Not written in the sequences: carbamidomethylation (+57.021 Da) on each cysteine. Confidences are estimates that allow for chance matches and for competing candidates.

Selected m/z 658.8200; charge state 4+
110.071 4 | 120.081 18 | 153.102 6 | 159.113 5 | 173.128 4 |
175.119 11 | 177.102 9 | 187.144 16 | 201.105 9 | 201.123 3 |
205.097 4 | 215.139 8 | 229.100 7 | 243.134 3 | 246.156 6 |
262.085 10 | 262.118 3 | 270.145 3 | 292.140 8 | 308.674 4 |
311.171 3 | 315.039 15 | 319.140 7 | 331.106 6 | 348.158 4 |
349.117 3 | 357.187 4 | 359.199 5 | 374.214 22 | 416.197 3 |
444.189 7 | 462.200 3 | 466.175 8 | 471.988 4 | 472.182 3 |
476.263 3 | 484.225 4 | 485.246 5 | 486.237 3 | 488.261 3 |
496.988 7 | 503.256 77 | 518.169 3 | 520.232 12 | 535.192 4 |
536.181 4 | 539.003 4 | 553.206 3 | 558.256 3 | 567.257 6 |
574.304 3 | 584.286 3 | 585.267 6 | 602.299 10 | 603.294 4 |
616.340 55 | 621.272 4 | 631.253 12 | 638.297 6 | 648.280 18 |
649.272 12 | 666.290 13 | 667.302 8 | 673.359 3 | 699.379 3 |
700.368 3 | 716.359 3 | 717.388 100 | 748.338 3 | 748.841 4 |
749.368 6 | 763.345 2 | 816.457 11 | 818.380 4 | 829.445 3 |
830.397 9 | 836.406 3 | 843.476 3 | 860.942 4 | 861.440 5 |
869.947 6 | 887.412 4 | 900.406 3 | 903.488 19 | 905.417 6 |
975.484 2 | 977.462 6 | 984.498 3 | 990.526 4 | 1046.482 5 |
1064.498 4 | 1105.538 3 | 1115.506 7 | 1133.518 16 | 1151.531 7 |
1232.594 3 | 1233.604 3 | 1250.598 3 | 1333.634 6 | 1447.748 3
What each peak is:
175.119	y1 +R
246.156	y2 +A
374.214	y3 +Q
503.256	y4 +E
616.340	y5 +L
308.674	y5^2+
717.388	y6 +T
359.199	y6^2+
816.457	y7 +V
903.488	y8 +S
990.526	y9 +S
1447.748	y13
869.947	y16^2+ +PGH
205.097	b2 +GF
319.140	b3 +N
466.175	b4 +M(ox)
553.206	b5 +S
666.290	b6 +I
763.345	b7 +P
748.338	b14^2+
357.187	y3-NH3
485.246	y4-H2O
699.379	y6-H2O
700.368	y6-NH3
860.942	y16-H2O^2+
861.440	y16-NH3^2+
975.484	y18-NH3^2+
535.192	b5-H2O
536.181	b5-NH3
648.280	b6-H2O
177.102	a2
638.297	a6
173.128	SI-CO internal
187.144	TL-CO internal
201.105	PM-CO internal
201.123	SI internal
215.139	TL internal
229.100	PM internal
243.134	LE internal
262.085	NM(ox) internal
262.118	FN internal
292.140	PGH internal
311.171	PVN internal
331.106	NM(ox)S-H2O internal
348.158	M(ox)SI internal
349.117	NM(ox)S internal
462.200	NM(ox)SI internal
488.261	PGHPV internal
520.232	PMPGH internal
602.299	PGHPVN internal
110.071	imm(H)
120.081	imm(F)
748.841	b14^2+ iso1
Rank 1: GFNM(ox)SIPMPGHPVNFSSVTLEQAR, 99%
Modified residues: oxidation on M4
Molecular formula: C115H178N32O35S2
Calculated mass: 2631.2574 Da
Bond coverage: 18 of 23
Protein match: Ubiquitin-like modifier-activating enzyme ATG7 (ATG7, O95352)
Position in protein: 432-455

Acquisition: Organism of origin: Homo sapiens. Proteins were digested with trypsin. Fragmentation used: HCD.